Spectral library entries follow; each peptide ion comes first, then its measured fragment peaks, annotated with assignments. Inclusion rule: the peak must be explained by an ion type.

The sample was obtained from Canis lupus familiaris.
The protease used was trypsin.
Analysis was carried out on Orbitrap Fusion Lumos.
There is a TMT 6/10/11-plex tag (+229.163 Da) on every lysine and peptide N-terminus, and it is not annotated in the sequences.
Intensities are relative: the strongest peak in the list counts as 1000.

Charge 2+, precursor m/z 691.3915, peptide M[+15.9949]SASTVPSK
(230.170;434) intact tag
(376.276;87) y1
(377.207;69) b1
(400.242;83) b2-64
(471.275;83) b3-64
(560.362;1000) y3
(758.429;267) b6-64
(760.478;130) y5
(822.426;92) b6
(918.547;116) y7
Confidence in the match: confident, 99%

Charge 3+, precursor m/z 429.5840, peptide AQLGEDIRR
(101.071;42) Imm-Q
(102.055;37) Imm-E
(112.087;66) Imm-R-17
(166.113;35) y2(2+)
(175.119;545) y1
(187.071;56) internal GE
(214.142;77) y3-17(2+)
(230.170;395) intact tag
(273.212;123) a1
(280.169;70) y4(2+)
(301.207;373) b1
(302.099;39) internal GED
(314.193;134) y2-17
(401.271;132) a2
(427.278;146) y3-17
(444.304;1000) y3
(493.772;42) y8(2+)
(542.305;120) y4-17
(542.351;72) b3
(582.346;37) b4-17
(599.371;116) b4
(728.370;156) y6-17
(745.396;62) y6
(841.453;68) y7-17
(843.443;254) b6
(968.525;39) y8-18
Confidence in the match: confident, 99%

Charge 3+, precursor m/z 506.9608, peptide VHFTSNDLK
(110.071;83) Imm-H
(120.080;394) Imm-F
(202.082;27) internal SN
(221.128;24) internal FT-28
(230.170;269) intact tag
(231.112;27) internal FT-18
(233.652;152) b2(2+)
(249.123;26) internal FT
(301.244;114) a1
(307.186;86) b3(2+)
(317.109;39) internal SND
(329.238;356) b1
(376.276;569) y1
(401.226;27) b5(2+)
(438.302;139) a2
(449.240;16) b6-18(2+)
(466.297;1000) b2
(489.360;400) y2
(585.371;105) a3
(604.387;196) y3
(613.366;149) b3
(696.403;143) b4-18
(701.407;18) y4-17
(714.414;170) b4
(718.430;115) y4
(783.435;55) b5-18
(787.451;31) y5-18
(805.463;167) y5
(889.480;28) y6-17
(906.511;49) y6
(1012.502;22) b7-18
(1030.517;60) b7
Confidence in the match: confident, 99%

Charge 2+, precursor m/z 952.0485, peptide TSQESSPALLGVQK
(230.170;1000) intact tag
(376.276;623) y1
(504.336;335) y2
(546.310;218) b3
(660.423;337) y4
(675.355;277) b4
(762.386;162) b5
(773.517;242) y5
(849.413;266) b6
Confidence in the match: confident, 99%